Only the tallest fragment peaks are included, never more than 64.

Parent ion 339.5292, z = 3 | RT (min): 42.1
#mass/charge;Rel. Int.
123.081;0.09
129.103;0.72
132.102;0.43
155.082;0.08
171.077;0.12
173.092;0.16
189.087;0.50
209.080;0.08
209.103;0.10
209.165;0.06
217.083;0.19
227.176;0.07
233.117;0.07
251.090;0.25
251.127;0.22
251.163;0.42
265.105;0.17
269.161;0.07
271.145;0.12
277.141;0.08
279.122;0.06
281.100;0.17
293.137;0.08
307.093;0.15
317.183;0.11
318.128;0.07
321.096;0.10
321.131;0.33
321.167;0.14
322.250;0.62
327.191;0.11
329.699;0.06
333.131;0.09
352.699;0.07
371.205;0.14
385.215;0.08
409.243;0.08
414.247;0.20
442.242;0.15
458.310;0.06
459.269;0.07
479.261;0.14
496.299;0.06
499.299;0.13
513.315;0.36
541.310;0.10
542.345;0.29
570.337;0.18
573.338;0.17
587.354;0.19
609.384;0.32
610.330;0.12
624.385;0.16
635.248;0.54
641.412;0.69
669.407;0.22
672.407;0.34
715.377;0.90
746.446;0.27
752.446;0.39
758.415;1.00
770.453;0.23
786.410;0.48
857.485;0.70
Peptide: SEKVDRAVL (0.99)
Theoretical neutral mass: 1015.5662 Da
Precursor mass error: -0.4 ppm
Intensity explained: 32%
Protein: Optineurin (OPTN, Q96CV9)
Protein positions: 415-423
Species: Homo sapiens
Measured neutral mass: 1015.566 Da
Matched peaks: y1 132.102; b3^2+ 173.092; a2 189.087; b2 217.083; a3 317.183; int(VDR) 371.205; int(VDRA) 442.242; y4 458.310; int(KVDR) 499.299; y5 573.338; y6 672.407; b6 715.377; a7 758.415; b7 786.410

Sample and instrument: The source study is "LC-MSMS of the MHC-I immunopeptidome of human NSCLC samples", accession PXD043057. The sample was obtained from Homo sapiens. Sample details: material: lung tumor tissue; clinical group: non-small cell lung carcinoma; extract: MHC class I immunoprecipitation (W6/32), eluted peptides. Which protease was used? None; the peptides were measured undigested. Measured on orbitrap.